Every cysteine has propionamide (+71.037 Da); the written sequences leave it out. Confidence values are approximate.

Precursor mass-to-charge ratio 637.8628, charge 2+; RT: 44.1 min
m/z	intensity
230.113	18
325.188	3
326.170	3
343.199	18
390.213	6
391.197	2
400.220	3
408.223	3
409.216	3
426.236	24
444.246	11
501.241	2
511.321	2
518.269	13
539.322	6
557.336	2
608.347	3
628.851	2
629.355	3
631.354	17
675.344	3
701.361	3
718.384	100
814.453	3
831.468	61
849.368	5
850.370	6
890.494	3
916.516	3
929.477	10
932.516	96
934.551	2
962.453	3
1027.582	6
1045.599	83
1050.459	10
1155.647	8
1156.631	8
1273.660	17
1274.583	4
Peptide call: TQLTISIQNTR (confidence 0.99)
PTMs: none
Formula: C53H95N17O19
Calculated mass: 1273.6990 Da
Intensity explained: 85%
Bond coverage: 7 of 10
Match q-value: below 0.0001
Protein: Rho GTPase-activating protein 26 (ARHGAP26, Q9UNA1)
Residues: 226-236
Organism: Homo sapiens
Order not fixed by the main ion series: T1-Q2, N9-R11
Marked peaks:
230.113 → b2
325.188 → b3-H2O
326.170 → b3-NH3
343.199 → b3
390.213 → y3
426.236 → b4-H2O
444.246 → b4
501.241 → y4-NH3
518.269 → y4
539.322 → b5-H2O
557.336 → b5
628.851 → prec-H2O²⁺
629.355 → prec-H2O²⁺ isotope
631.354 → y5
701.361 → y6-NH3
718.384 → y6
831.468 → y7
932.516 → y8
1027.582 → y9-H2O
1045.599 → y9
1155.647 → y10-H2O
1156.631 → y10-NH3

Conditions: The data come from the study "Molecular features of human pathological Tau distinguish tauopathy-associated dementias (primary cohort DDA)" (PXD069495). The sample material stems from Homo sapiens. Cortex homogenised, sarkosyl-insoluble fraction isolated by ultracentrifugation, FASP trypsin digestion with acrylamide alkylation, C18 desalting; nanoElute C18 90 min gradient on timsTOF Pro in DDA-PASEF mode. Recorded for this sample: material: cerebral cortex; clinical group: chronic traumatic encephalopathy; extract: sarkosyl-insoluble fraction. The protein sample was treated with trypsin for digestion. Spectra from timsTOF Pro.